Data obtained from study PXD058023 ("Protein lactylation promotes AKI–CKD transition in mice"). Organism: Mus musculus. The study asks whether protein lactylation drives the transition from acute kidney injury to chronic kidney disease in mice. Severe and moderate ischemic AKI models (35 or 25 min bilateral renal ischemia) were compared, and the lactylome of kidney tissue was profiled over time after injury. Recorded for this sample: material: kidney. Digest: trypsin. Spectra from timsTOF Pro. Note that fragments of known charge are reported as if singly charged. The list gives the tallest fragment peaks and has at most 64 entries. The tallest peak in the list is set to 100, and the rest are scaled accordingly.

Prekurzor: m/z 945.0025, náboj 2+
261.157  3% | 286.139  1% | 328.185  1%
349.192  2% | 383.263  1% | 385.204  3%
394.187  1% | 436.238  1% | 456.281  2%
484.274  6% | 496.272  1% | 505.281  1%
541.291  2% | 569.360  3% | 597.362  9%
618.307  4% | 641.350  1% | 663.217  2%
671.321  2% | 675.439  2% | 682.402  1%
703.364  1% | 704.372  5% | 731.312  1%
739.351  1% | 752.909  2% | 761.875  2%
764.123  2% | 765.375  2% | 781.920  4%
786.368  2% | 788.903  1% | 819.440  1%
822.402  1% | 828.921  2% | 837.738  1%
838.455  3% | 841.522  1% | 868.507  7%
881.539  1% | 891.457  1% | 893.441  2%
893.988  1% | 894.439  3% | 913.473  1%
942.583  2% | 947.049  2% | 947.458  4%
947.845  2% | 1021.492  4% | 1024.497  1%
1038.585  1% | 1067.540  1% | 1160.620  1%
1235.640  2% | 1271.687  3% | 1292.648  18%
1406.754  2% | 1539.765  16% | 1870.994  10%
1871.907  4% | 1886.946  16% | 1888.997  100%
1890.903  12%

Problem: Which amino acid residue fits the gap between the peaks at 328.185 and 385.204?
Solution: The peaks are 57.019 apart, matching glycine (G) with residue mass 57.021.

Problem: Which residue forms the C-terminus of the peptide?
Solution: Lysine, written K.

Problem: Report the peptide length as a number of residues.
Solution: Residues: 16.

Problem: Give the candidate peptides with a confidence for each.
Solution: VDLGVLGK(hib)QQFDLENK
How sure: fairly confident

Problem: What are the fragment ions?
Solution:
mz,ion
261.157,y2
286.139,DLG internal
328.185,b3
383.263,LGVL internal
385.204,b4
456.281,a5
484.274,b5
569.360,a6
597.362,b6
618.307,y5
703.364,y11++
752.909,y12++
765.375,y6
868.507,b8
893.441,y7
1021.492,y8
1235.640,y9
1271.687,b11
1292.648,y10
1888.997,prec

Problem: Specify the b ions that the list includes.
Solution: b3, b4, b5, b6, b8 and b11.

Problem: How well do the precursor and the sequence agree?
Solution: The deviation from the calculated m/z of 945.0044 is -2.0 ppm.